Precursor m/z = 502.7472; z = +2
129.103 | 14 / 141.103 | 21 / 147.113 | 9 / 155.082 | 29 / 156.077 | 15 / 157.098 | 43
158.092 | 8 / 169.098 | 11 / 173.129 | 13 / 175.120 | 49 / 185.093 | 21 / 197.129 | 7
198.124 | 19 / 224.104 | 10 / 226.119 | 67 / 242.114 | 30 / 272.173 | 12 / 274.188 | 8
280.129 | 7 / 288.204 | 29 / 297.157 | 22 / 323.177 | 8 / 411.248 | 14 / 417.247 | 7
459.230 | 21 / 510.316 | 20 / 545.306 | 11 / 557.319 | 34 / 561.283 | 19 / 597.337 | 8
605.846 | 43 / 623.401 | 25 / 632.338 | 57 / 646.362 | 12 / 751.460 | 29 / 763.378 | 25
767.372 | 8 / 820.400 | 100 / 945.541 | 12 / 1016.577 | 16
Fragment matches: y(1) = 175.120, y(2) = 288.204, y(3) = 417.247, y(4) = 545.306, y(5) = 632.338, y(6) = 763.378, y(7) = 820.400, y(8) 2+ = 459.230, b(2) = 185.093, b(3) = 242.114, y(1)-NH3 = 158.092, b(3)-H2O = 224.104, a(2) = 157.098, internal PG = 155.082
Peptide matches:
- SPGMSQELR [confident]
Elemental formula: C40H69N13O15S
Mass error: +4.1 ppm
Share of listed intensity explained: 48%
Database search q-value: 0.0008
Protein match: Transcriptional coactivator YAP1 (YAP1, P46937)
Species: Homo sapiens
Residues whose order the peaks leave open: none

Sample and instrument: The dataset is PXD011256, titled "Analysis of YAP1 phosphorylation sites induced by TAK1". The sample material stems from Homo sapiens. The sample: strain: HEK293T; material: cells; genotype: Flag-YAP with HA-TAK1 kinase-dead overexpression; extract: anti-Flag immunoprecipitate (YAP). Enzyme: trypsin. Instrument = LTQ Orbitrap Elite; fragmentation = HCD.